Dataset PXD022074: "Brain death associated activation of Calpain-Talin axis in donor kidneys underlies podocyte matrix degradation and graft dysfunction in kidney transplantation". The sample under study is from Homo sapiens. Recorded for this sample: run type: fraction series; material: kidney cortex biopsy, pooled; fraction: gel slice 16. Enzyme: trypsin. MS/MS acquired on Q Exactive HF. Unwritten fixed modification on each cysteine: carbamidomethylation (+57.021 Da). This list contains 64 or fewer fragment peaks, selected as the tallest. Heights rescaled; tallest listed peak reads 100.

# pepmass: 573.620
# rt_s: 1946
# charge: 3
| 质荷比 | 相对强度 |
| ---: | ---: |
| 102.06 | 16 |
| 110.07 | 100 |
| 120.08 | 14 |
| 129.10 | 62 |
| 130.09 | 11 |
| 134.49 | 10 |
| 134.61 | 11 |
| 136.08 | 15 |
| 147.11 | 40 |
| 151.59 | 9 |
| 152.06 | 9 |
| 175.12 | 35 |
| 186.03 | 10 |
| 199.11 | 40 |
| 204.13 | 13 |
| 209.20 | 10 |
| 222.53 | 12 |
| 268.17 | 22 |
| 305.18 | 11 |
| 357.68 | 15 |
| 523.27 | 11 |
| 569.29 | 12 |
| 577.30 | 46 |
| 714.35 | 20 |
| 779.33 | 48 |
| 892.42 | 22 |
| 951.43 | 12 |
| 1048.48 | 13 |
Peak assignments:
ion	m/z
imm. E	102.06
imm. H	110.07
y1-18	129.10
y1-17	130.09
y1	147.11
b2	199.11
y2	204.13
y3	305.18
y8^2	357.68
y7	577.30
y8	714.35
b7	779.33
b8	892.42
Best match: [Formyl]-VAEAHENIIHGSGATGK
ID confidence: high
Modifications: formylation on the N-terminus
Explained intensity: 68%
Cleavages seen: 8 of 16
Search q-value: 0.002
Residues whose order the peaks leave open: V1-A2, E3-N7, G11-A14